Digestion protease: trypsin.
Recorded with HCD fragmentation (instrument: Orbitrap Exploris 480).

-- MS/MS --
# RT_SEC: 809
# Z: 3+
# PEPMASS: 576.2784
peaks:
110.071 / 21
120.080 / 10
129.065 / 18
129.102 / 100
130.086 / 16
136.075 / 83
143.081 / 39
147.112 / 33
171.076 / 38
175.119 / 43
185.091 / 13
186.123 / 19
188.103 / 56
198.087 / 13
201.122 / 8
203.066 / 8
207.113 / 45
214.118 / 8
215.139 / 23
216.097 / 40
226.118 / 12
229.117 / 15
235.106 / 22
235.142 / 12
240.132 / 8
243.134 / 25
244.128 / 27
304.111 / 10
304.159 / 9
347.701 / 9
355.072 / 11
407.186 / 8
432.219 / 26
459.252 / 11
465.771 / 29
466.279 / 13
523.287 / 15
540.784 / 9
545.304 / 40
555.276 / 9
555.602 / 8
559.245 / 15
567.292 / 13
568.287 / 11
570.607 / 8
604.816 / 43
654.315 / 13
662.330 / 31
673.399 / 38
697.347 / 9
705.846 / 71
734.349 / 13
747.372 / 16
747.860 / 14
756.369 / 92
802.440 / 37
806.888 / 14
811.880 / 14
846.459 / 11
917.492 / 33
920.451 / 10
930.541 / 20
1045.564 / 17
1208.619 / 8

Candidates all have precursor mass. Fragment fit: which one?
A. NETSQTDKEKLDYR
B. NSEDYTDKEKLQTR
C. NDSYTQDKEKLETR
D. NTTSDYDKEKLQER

The answer is D, NTTSDYDKEKLQER.

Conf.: high
Peak labels:
| m/z | ion |
|---|---|
| 175.119 | y1 +R |
| 304.159 | y2 +E |
| 432.219 | y3 +Q |
| 545.304 | y4 +L |
| 673.399 | y5 +K |
| 802.440 | y6 +E |
| 930.541 | y7 +K |
| 465.771 | y7++ |
| 1045.564 | y8 +D |
| 523.287 | y8++ |
| 1208.619 | y9 +Y |
| 604.816 | y9++ |
| 662.330 | y10++ +D |
| 705.846 | y11++ +S |
| 756.369 | y12++ +T |
| 806.888 | y13++ +T |
| 216.097 | b2 +NT |
| 747.860 | y12-NH3++ |
| 198.087 | b2-H2O |
| 188.103 | a2 |
| 570.607 | prec-NH3+++ |
| 203.066 | SD internal |
| 244.128 | DK internal |
| 304.111 | TSD internal |
| 136.075 | Y immonium |